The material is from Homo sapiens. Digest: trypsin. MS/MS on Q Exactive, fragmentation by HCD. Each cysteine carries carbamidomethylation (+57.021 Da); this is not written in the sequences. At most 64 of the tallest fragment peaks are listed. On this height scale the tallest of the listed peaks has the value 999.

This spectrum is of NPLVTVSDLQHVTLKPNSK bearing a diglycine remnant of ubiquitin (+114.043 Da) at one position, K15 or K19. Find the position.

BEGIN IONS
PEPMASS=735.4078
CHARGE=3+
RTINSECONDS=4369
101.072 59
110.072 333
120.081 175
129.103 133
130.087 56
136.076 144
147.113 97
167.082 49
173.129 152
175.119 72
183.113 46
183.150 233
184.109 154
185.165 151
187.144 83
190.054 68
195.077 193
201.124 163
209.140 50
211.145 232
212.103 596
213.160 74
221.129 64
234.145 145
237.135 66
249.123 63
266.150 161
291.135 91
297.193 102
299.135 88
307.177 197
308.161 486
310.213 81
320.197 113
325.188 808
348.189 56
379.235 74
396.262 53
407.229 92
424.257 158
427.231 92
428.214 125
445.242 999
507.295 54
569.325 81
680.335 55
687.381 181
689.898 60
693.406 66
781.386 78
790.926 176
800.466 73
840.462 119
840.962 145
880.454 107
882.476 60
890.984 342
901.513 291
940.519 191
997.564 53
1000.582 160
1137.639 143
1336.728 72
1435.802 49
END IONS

Modified at K15: NPLVTVSDLQHVTLK[+114.0429]PNSK. The site that agrees with y1 at 147.113, y2 at 234.145 and y4 at 445.242 is K15 and not K19.

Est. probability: 99%
Interpreted peaks: 101.072 = imm. Q; 110.072 = imm. H; 129.103 = y1-18; 130.087 = y1-17; 147.113 = y1; 173.129 = int VT-28; 183.113 = int VT-18; 183.150 = int PL-28; 184.109 = a2; 185.165 = int LV-28; 195.077 = b2-17; 201.124 = int VT; 209.140 = int HV-28; 211.145 = int PL; 212.103 = b2; 213.160 = int LV; 234.145 = y2; 237.135 = int HV; 297.193 = a3; 299.135 = int PNS; 307.177 = b3-18; 308.161 = b3-17; 310.213 = int PLV; 325.188 = b3; 348.189 = y3; 396.262 = a4; 407.229 = b4-17; 424.257 = b4; 427.231 = y4-18; 428.214 = y4-17; 445.242 = y4; 507.295 = b5-18; 569.325 = y9^2; 687.381 = y5; 689.898 = y11^2; 790.926 = y13^2; 800.466 = y6; 840.462 = y14^2; 840.962 = y14^2 isotope; 882.476 = y15-17^2; 890.984 = y15^2; 901.513 = y7; 940.519 = y16^2; 1000.582 = y8; 1137.639 = y9